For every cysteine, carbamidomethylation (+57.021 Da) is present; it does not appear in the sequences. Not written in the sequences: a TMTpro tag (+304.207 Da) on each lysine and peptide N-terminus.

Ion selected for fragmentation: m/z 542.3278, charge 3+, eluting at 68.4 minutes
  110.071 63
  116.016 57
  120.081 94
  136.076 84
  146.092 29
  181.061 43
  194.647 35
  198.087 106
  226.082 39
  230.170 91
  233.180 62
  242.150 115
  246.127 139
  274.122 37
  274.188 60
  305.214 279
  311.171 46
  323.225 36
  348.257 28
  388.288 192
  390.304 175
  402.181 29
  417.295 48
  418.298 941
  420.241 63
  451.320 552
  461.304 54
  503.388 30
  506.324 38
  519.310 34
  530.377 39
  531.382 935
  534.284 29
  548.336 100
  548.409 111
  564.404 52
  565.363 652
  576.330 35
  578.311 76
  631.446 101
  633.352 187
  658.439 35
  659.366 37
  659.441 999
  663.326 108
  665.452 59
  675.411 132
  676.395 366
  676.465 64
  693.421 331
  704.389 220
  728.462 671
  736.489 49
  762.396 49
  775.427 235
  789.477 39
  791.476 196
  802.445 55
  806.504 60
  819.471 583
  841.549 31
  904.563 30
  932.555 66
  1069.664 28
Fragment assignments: 242.15: int LQ, 246.13: int CL-CO, 274.12: int CL, 305.21: tag ion, 390.30: a(1), 402.18: int LQC, 418.30: b(1), 451.32: y(1), 503.39: a(2), 531.38: b(2), 548.34: y(2)-NH3, 565.36: y(2), 631.45: a(3), 659.44: b(3), 675.41: y(3)-H2O, 676.40: y(3)-NH3, 693.42: y(3), 789.48: y(4)-NH3, 791.48: a(4), 802.45: b(4)-NH3, 806.50: y(4), 819.47: b(4), 904.56: a(5), 932.56: b(5)
Candidates, best first:
1) ILQCLQNK (99%)
Mods: only the fixed ones; Calculated mass: 1623.9627 Da; Bonds covered: 7 of 7; From protein: (Lyso)-N-acylphosphatidylethanolamine lipase (Abhd4, D3ZAW4); Protein positions: 48-55; Protein's organism: Rattus norvegicus; Observed mass: 1623.962 Da; Order not fixed by the main ion series: none

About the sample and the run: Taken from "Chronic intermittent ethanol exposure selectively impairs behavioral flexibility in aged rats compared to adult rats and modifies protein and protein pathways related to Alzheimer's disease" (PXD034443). The sample was taken from Rattus norvegicus. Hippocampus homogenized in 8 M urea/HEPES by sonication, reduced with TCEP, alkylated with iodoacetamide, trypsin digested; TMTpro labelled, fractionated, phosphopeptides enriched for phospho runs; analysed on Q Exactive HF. Conditions of this sample: material: hippocampus; time: aged (70 weeks old at start); tmt mix: ethanol gavage and water gavage rats; fraction: 21. The proteins underwent trypsin digestion. Tandem mass spectra were obtained on Q Exactive HF.